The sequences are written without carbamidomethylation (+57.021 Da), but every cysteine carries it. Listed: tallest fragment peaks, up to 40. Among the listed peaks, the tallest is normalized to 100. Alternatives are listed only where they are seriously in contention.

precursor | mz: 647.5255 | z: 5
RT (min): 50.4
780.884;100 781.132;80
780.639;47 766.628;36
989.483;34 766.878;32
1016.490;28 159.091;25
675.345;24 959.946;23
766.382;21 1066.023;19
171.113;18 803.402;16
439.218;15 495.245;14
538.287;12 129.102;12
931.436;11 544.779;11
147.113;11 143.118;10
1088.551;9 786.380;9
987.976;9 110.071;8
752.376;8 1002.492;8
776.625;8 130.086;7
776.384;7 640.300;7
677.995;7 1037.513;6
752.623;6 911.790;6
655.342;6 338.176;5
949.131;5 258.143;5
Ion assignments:
y1: 147.113
y3: 439.218
y4: 538.287
y5: 675.345
y5++: 338.176
y6: 803.402
y7: 989.483
y7++: 495.245
y8: 1088.551
y8++: 544.779
y25+++: 1002.492
b2: 171.113
b18++: 987.976
b19++: 1016.490
b19+++: 677.995
y1-H2O: 129.102
y1-NH3: 130.086
y2-H2O: 258.143
y6-NH3: 786.380
a2: 143.118
imm(H): 110.071
imm(W): 159.091
Peptide call: LGGGSEDAKEIMQHRFFAGIVWQHVYEK selected as M+1
Certainty: 0.90
Formula: C147H218N40O41S
Share of listed intensity explained: 41%
Bond coverage: 11 of 27
Protein: RAC-alpha serine/threonine-protein kinase (AKT1, P31749)
Residues: 392-419
Taxon: Homo sapiens
Precursor neutral mass: 3232.591 Da (M+1 peak)
Stretches of unproven order: L1-G2, G4-A18, Y26-E27

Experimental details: Organism(s): Homo sapiens. enzyme=trypsin. Precursor fragmentation: HCD.